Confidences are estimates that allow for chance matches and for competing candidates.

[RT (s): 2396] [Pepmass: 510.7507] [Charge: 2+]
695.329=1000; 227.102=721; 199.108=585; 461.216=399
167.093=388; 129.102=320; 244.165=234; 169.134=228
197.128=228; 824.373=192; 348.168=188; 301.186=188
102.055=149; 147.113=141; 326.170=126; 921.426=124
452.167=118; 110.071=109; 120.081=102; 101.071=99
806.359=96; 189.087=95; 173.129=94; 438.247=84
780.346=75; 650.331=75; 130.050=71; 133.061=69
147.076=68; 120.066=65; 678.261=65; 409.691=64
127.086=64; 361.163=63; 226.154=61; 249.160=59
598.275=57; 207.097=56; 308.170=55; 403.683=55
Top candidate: VPEPC[+57.0215]H[+57.0215]PK (0.75)
What each peak is: y1 147.11, y2 244.17, y3 438.25, y4 598.28, y5 695.33, y5 2+ 348.17, y6 824.37, y7 921.43, y7 2+ 461.22, b2 197.13, b3 326.17, y1-H2O 129.10, y2-H2O 226.15, y6-H2O 806.36, y6-H2O 2+ 403.68, a2 169.13, PE-CO internal 199.11, PE internal 227.10, PEPC[+57.0215]H[+57.0215] internal 678.26, immonium E 102.06, immonium H 110.07

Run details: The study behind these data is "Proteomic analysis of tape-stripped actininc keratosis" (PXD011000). Sample species: Homo sapiens. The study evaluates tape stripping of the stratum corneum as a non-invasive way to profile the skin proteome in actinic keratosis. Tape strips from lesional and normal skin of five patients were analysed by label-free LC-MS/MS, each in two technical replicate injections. Tape-stripped stratum corneum; RapiGest extraction with sonication and heating, TCEP reduction, iodoacetamide alkylation, trypsin digestion, Oasis HLB desalting; label-free LC-MS/MS on Q Exactive. Sample conditions: material: skin stratum corneum (tape strip); clinical group: actinic keratosis lesion. Cleavage enzyme: trypsin. MS2 spectra: HCD, acquired on Q Exactive.